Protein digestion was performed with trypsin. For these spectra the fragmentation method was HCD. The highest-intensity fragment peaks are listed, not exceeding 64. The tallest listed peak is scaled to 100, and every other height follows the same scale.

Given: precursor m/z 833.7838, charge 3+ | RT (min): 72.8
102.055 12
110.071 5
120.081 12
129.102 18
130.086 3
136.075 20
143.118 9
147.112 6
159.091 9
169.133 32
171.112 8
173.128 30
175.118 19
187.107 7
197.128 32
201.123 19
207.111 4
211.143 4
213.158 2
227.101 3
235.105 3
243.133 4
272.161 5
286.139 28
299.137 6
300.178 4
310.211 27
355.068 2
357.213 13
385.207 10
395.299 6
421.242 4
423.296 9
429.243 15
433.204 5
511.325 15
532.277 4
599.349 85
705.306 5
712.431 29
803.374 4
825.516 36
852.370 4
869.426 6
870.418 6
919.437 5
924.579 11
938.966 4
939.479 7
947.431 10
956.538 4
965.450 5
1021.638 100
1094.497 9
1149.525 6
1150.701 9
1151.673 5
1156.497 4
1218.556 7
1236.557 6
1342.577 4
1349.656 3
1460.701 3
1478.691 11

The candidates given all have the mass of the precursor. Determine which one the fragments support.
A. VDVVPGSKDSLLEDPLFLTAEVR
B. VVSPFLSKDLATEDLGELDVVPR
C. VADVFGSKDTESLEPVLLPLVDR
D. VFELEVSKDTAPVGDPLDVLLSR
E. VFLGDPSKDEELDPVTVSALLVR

Answer: C

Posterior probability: 99%
Interpreted peaks: y9+ 1021.64, y5+ 599.35, y7+ 825.52, internal-PV-CO 169.13, internal-PV 197.13, internal-SL-CO 173.13, y6+ 712.43, b3+ 286.14, internal-PVL 310.21, internal-SL 201.12, y1+ 175.12, y9++ 511.33, a4+ 357.21, E immonium 102.06, F immonium 120.08, b14+ 1478.69, y8+ 924.58, b4+ 385.21, a2+ 143.12, internal-PVLL 423.30, b2+ 171.11, b12-H2O+ 1218.56, b12+ 1236.56, b11+ 1149.53, internal-ADVF 433.20, b9+ 919.44, internal-LE 243.13, y5++ 300.18, internal-LP 211.14, b5+ 532.28, internal-EP 227.10, b13+ 1349.66, b14-H2O+ 1460.70, internal-VL 213.16